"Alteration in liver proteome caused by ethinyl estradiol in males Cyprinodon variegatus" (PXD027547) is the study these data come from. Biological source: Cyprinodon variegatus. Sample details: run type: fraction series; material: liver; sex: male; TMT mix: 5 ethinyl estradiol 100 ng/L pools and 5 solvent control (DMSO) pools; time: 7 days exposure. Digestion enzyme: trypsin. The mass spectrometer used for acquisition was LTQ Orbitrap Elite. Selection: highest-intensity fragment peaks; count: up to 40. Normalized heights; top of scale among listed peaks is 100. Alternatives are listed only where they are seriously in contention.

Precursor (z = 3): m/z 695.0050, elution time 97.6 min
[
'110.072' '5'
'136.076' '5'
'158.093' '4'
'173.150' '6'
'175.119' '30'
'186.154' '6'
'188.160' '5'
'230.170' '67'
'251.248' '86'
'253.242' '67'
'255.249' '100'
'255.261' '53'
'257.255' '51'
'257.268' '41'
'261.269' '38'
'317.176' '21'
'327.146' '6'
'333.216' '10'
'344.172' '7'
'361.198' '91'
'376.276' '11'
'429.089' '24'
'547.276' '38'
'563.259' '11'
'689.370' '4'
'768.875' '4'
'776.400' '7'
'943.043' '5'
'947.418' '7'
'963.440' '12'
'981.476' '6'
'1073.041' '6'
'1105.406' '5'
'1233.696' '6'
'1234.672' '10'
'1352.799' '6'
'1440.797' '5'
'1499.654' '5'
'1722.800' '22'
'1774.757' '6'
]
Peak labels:
y1-NH3	158.093
y1	175.119
intact tag	230.170
a1	333.216
y2-NH3	344.172
y2	361.198
b3	547.276
y4	563.259
internal DK[TMT6plex]TD	689.370
y11^2	768.875
b7	947.418
b12	1722.800
Suggested sequence: [TMT6plex]-MADMGPDK[TMT6plex]TDSDWR
Estimated confidence: highly likely
Other possibilities: nothing close
Elemental formula: C82[13C]8H141N21[15N]2O29S2; Monoisotopic mass: 2081.9916 Da; Precursor error: +0.8 ppm; Explained intensity: 33%; Backbone bonds with an ion: 5 of 13; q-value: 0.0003